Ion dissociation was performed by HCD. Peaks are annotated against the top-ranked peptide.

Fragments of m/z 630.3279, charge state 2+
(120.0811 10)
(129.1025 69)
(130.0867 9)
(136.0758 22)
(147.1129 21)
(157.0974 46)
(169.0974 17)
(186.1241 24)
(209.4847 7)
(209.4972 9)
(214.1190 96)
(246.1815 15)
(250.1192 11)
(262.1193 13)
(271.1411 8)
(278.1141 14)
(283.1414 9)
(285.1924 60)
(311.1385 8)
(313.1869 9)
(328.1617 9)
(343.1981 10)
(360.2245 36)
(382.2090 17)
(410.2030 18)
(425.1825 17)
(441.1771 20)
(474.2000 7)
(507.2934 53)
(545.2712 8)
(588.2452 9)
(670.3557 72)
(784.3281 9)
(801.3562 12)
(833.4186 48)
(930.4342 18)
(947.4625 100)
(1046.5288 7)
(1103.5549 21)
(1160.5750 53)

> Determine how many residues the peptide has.
A total of 11 residues.

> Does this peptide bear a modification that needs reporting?
Nope.

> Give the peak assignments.
147.1129 y1; 246.1815 y2; 360.2245 y3; 507.2934 y4; 670.3557 y5; 833.4186 y6; 947.4625 y7; 1046.5288 y8; 1103.5549 y9; 1160.5750 y10; 157.0974 b2; 214.1190 b3; 313.1869 b4; 130.0867 y1-NH3; 343.1981 y3-NH3; 930.4342 y7-NH3; 410.2030 b5-NH3; 129.1025 a2; 186.1241 a3; 285.1924 a4; 250.1192 internal NY-CO; 262.1193 internal FN; 271.1411 internal GVN; 278.1141 internal NY; 311.1385 internal YF; 328.1617 internal GGVN; 425.1825 internal YFN; 441.1771 internal NYY; 474.2000 internal YYF; 588.2452 internal NYYF; 120.0811 immonium F; 136.0758 immonium Y

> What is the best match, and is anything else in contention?
VGGVNYYFNVK 99%

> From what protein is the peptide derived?
Cystatin-D (CST5, P28325), residues 79 to 89.

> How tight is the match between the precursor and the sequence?
The error is +5.3 ppm, given a calculated m/z of 630.3246.

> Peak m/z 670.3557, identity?
m/z 670.3557 = y5; the last 5 residues (YFNVK), charge 1+.